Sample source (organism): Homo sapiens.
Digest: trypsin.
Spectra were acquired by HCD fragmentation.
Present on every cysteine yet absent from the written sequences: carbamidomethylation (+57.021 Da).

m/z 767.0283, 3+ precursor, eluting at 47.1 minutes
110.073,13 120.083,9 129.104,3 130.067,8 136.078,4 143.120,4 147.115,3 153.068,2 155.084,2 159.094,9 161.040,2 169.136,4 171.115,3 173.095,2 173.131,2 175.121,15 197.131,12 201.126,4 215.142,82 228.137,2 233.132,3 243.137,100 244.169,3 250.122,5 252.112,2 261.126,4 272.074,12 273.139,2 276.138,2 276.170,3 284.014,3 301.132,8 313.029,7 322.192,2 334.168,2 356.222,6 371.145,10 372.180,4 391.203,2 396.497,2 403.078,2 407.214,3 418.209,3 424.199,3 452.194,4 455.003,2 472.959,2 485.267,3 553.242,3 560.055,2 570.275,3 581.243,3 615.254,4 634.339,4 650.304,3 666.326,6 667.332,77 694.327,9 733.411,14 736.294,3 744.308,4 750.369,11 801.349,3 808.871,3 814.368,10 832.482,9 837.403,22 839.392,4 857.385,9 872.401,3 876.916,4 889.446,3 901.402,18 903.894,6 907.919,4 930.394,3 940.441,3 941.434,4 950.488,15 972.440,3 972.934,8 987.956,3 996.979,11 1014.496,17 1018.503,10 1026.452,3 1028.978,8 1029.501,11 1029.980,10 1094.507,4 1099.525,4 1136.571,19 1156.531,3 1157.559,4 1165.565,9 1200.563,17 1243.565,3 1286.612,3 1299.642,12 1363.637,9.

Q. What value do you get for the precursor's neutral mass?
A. Applying (m/z − 1.00728) × 3 yields 2298.063 Da.

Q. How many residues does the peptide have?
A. 18 residues long.

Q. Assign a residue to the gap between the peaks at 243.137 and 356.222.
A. The spacing comes out at 113.085. That corresponds to leucine or isoleucine (L/I), residue mass 113.084.

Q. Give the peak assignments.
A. y1 = 175.121; y2 = 276.170; y3 = 407.214; y4 = 570.275; y5 = 667.332; y5++ = 334.168; y6 = 814.368; y7 = 901.402; y8 = 1014.496; y9 = 1200.563; y10 = 1363.637; y13++ = 872.401; y14++ = 907.919; y15++ = 972.440; y16++ = 1028.978; b2 = 243.137; b3 = 356.222; b4 = 485.267; b9 = 1099.525; y5-NH3 = 650.304; y6-CH4SO = 750.369; y7-CH4SO = 837.403; y8-CH4SO = 950.488; y9-CH4SO = 1136.571; y10-CH4SO = 1299.642; y15-CH4SO++ = 940.441; y16-CH4SO++ = 996.979; a2 = 215.142; int LS-CO = 173.131; int LS = 201.126; int PY-CO = 233.132; int NH = 252.112; int PY = 261.126; int HY-CO = 273.139; int HY = 301.132; int EIE = 372.180; int AENH = 452.194; Imm-H = 110.073; Imm-Y = 136.078; Imm-W = 159.094

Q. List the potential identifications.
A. LEIEAENHYWLSM[Oxidation]PYMTR, probability 0.99